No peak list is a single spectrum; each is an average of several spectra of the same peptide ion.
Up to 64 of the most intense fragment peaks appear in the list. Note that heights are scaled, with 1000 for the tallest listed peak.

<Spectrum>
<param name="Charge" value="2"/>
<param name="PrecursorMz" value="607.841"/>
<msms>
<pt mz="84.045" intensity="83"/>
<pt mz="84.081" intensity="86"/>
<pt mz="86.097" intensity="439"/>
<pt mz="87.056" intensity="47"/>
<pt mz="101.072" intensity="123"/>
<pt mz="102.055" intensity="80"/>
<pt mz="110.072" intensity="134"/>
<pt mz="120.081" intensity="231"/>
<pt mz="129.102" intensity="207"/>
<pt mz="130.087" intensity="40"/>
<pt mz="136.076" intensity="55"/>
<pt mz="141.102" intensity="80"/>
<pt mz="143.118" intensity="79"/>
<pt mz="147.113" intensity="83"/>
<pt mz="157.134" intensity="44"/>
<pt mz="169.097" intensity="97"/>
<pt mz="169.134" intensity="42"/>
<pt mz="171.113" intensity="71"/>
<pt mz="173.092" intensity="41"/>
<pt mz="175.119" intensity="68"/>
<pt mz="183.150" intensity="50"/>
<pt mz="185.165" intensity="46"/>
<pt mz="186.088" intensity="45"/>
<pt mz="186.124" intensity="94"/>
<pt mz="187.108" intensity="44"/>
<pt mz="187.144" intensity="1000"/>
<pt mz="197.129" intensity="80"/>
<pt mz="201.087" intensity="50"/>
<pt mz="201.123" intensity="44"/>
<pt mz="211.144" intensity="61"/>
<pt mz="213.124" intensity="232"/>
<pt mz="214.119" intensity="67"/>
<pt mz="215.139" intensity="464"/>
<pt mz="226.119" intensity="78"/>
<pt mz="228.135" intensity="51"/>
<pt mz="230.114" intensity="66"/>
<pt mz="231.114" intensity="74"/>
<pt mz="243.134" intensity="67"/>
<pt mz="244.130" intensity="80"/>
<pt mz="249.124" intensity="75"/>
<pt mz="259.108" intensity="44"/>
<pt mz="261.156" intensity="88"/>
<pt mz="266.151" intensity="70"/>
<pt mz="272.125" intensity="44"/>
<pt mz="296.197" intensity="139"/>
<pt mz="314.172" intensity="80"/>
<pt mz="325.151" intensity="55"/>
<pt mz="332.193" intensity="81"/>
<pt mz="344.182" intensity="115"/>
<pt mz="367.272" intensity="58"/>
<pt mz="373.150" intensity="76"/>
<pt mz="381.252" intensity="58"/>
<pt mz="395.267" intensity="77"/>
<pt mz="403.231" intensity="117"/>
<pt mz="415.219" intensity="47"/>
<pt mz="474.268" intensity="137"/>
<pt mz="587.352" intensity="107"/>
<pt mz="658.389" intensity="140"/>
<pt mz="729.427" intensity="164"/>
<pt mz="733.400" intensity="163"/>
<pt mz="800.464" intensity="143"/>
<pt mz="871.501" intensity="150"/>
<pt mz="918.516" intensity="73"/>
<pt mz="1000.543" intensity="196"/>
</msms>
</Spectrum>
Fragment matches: 84.045 imm(E-18) | 84.081 imm(K-17) | 86.097 imm(L/I) | 87.056 imm(N) | 102.055 imm(E) | 129.102 y(1)-18 | 130.087 y(1)-17 | 147.113 y(1) | 173.092 int. EA-28 | 186.088 int. AN | 187.144 a(2) | 197.129 b(2)-18 | 201.087 int. EA | 214.119 int. AAA | 215.139 b(2) | 243.134 int. LE | 244.130 y(2)-17 | 261.156 y(2) | 272.125 int. EAA | 314.172 int. LEA | 332.193 y(3) | 344.182 b(3) | 403.231 y(4) | 415.219 b(4) | 474.268 y(5) | 587.352 y(6) | 658.389 y(7) | 729.427 y(8) | 800.464 y(9) | 871.501 y(10) | 1000.543 y(11)
Proposed peptide: TLEAAAALAAANK [99%]
Elemental formula: C52H91N15O18 | Matched intensity: 62%

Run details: The sample under study is from Escherichia coli. Fragmentation mode: HCD.